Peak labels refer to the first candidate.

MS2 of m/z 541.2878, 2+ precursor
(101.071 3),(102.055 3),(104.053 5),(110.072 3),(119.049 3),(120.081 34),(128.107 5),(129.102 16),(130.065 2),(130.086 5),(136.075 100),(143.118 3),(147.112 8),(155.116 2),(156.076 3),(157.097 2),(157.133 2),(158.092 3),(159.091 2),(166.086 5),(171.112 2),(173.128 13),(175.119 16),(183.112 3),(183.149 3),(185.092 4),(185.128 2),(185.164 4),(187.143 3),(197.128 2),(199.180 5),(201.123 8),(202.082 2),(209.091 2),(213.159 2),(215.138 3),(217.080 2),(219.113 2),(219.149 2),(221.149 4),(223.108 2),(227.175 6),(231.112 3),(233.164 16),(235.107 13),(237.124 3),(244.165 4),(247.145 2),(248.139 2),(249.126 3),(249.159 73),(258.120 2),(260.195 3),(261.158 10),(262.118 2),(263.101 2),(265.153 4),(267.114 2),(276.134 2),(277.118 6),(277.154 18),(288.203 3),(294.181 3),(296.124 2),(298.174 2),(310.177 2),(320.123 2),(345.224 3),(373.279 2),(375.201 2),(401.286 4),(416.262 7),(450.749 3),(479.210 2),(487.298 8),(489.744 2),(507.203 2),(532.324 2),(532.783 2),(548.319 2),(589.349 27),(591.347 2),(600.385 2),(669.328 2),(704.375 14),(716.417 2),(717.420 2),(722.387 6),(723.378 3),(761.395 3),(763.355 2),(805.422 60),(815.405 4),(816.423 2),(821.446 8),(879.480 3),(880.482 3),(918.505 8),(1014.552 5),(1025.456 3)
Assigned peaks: 175.119 y1 +R, 288.203 y2 +L, 401.286 y3 +L, 532.324 y4 +M, 589.349 y5 +G, 704.375 y6 +D, 805.422 y7 +T, 918.505 y8 +L, 277.154 b2 +YL, 158.092 y1-17, 450.749 y8-18^2, 249.159 a2, 187.143 internal LT-28, 197.128 internal LT-18, 199.180 internal LL-28, 215.138 internal LT, 217.080 internal TD, 227.175 internal LL, 104.053 imm. M, 136.075 imm. Y
Interpretation: YLTDGMLLR (confidence 0.99)
Mods: none
Formula: C48H80N12O14S
Calculated monoisotopic mass: 1080.5638 Da
Matched intensity: 52%
Bond coverage: 8 of 8
Order taken from the database: none

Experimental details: Organism of origin: Arabidopsis thaliana. Sample conditions: material: anthers; time: flower stage 12-15; genotype: QQS overexpression (35S:QQS-GFP); extract: anti-GFP immunoprecipitation. The proteins underwent trypsin digestion. Setup: LTQ, HCD.